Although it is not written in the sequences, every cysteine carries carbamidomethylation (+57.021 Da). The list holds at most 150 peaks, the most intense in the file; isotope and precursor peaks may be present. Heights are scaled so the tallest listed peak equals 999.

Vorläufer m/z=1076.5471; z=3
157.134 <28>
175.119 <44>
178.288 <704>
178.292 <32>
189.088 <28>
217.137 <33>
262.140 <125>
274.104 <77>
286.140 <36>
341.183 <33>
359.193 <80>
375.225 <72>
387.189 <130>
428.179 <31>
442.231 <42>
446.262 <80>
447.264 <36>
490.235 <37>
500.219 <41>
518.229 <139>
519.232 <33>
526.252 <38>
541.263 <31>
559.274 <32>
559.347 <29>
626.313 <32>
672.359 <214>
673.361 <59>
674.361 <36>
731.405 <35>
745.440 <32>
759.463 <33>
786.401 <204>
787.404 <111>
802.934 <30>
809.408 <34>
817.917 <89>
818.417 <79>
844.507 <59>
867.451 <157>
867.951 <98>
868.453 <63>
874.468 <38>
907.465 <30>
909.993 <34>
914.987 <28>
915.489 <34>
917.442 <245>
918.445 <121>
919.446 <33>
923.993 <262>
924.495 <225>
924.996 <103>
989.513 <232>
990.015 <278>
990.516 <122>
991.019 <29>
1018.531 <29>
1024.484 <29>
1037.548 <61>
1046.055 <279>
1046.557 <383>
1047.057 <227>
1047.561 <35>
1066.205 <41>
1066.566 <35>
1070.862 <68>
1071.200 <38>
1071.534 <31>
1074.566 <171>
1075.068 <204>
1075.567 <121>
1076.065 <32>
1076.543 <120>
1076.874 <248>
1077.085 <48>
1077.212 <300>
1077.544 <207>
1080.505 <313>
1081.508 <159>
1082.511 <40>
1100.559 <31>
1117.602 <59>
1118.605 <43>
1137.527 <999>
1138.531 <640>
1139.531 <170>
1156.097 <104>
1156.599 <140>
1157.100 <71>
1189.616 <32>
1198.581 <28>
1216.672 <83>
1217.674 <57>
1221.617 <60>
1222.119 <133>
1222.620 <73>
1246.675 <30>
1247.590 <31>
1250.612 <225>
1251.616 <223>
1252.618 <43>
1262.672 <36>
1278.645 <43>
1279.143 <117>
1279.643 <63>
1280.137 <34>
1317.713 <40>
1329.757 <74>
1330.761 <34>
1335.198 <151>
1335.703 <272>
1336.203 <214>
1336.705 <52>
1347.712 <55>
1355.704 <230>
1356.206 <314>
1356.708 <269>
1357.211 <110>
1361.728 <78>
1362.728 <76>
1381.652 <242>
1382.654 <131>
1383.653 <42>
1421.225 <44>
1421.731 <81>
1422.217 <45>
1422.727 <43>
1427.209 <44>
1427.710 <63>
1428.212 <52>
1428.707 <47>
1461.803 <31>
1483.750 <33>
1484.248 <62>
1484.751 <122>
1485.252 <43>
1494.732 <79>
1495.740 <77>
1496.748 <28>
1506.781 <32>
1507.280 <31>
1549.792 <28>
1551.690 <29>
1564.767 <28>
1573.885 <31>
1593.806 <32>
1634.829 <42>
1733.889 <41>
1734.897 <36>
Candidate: TDGLMPVIVQHAVSGEVLMLGYMNPEALDK - almost certain, 99%
PTMs: none
Formula: C142H231N35O44S3
Calculated mass: 3226.6076 Da
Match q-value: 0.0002
From protein: Histidine biosynthesis bifunctional protein HisIE (hisI, Q9S5G3)
Position in protein: 15-44
Neutral mass: 3226.619 Da
Residues the ladder does not order: T1-G3, P6-V13, S14-E16, P25-E26, D29-K30
Assignments: 262.140 [y2], 375.225 [y3], 446.262 [y4], 672.359 [y6], 786.401 [y7], 917.442 [y8], 1080.505 [y9], 1137.527 [y10], 1250.612 [y11], 1381.652 [y12], 1494.732 [y13], 1593.806 [y14], 1355.704 [y25++], 1421.225 [y26++], 274.104 [b3], 387.189 [b4], 518.229 [b5], 1361.728 [b13], 1634.829 [b16], 817.917 [b16++], 1733.889 [b17], 867.451 [b17++], 923.993 [b18++], 989.513 [b19++], 1046.055 [b20++], 1074.566 [b21++], 1156.097 [b22++], 1221.617 [b23++], 1278.645 [b24++], 1427.209 [b27++], 1483.750 [b28++], 500.219 [b5-H2O], 809.408 [b16-NH3++], 914.987 [b18-H2O++], 189.088 [a2], 359.193 [a4], 490.235 [a5], 1070.862 [p-NH3+++], 1076.543 [p+++], 286.140 [DGL internal], 526.252 [PEALD internal], 447.264 [y4 iso1], 519.232 [b5 iso1], 673.361 [y6 iso1], 674.361 [y6 iso2], 787.404 [y7 iso1], 818.417 [b16++ iso1], 867.951 [b17++ iso1], 868.453 [b17++ iso2], 915.489 [b18-H2O++ iso1], 918.445 [y8 iso1], 919.446 [y8 iso2], 924.495 [b18++ iso1], 924.996 [b18++ iso2], 990.015 [b19++ iso1], 990.516 [b19++ iso2], 991.019 [b19++ iso3], 1046.557 [b20++ iso1], 1047.057 [b20++ iso2], 1047.561 [b20++ iso3], 1071.200 [p-NH3+++ iso1], 1071.534 [p-NH3+++ iso2], 1075.068 [b21++ iso1], 1075.567 [b21++ iso2], 1076.065 [b21++ iso3], 1076.874 [p+++ iso1], 1077.212 [p+++ iso2], 1077.544 [p+++ iso3], 1081.508 [y9 iso1], 1082.511 [y9 iso2], 1138.531 [y10 iso1], 1139.531 [y10 iso2], 1156.599 [b22++ iso1], 1157.100 [b22++ iso2], 1222.119 [b23++ iso1], 1222.620 [b23++ iso2], 1251.616 [y11 iso1], 1252.618 [y11 iso2], 1279.143 [b24++ iso1], 1279.643 [b24++ iso2], 1280.137 [b24++ iso3], 1356.206 [y25++ iso1], 1356.708 [y25++ iso2], 1357.211 [y25++ iso3], 1362.728 [b13 iso1], 1382.654 [y12 iso1], 1383.653 [y12 iso2], 1421.731 [y26++ iso1], 1427.710 [b27++ iso1], 1428.212 [b27++ iso2], 1428.707 [b27++ iso3], 1484.248 [b28++ iso1], 1484.751 [b28++ iso2], 1485.252 [b28++ iso3], 1495.740 [y13 iso1], 1496.748 [y13 iso2], 1734.897 [b17 iso1]

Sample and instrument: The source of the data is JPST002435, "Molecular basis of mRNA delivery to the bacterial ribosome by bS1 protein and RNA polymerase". organism=Escherichia coli. The sample: fraction: peptide SEC fraction 6. Digest: trypsin. Instrument: Orbitrap Fusion Lumos, HCD.